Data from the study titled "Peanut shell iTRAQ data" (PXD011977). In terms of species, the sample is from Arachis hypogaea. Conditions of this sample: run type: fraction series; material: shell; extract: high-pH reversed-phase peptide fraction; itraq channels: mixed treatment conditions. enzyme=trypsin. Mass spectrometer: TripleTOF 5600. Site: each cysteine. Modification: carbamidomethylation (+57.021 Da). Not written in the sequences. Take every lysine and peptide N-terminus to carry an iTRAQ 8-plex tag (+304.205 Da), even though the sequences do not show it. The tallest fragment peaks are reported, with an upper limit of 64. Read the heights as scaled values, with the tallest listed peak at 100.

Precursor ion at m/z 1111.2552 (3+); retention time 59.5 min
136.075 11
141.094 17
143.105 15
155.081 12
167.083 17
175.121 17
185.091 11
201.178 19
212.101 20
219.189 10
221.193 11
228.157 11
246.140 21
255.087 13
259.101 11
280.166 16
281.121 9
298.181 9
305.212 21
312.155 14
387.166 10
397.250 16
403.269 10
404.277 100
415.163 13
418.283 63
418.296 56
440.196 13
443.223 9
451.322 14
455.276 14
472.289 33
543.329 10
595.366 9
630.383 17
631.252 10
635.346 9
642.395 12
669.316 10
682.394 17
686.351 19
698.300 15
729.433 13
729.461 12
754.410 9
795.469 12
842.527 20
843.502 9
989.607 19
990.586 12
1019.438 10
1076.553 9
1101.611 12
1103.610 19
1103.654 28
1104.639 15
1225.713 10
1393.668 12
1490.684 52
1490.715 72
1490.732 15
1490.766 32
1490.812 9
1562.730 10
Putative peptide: IPDVLFNPSLVQTIPGMESFAEVAPSIR
Confidence: very likely
Other candidates: n/a
Modifications: only the fixed ones; Formula: C145[13C]7H243N36[15N]O44S; Calculated mass: 3330.7841 Da; Intensity explained: 29%; Bond coverage: 13 of 27; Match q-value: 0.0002; Protein match: Actin-related protein 4 (Ahy_A09g046016, A0A445BNR7); Residues: 306-333; Species: Arachis hypogaea
Fragment matches: 175.121 y1, 305.212 cleaved tag, 312.155 internal PDV, 415.163 internal PGME, 418.296 b1, 472.289 y4, 543.329 y5, 630.383 b3, 642.395 y6, 686.351 internal PDVLFN, 729.433 b4, 754.410 y7-NH3, 842.527 b5, 989.607 b6, 1076.553 y10, 1103.654 b7, 1393.668 y13, 1490.732 y14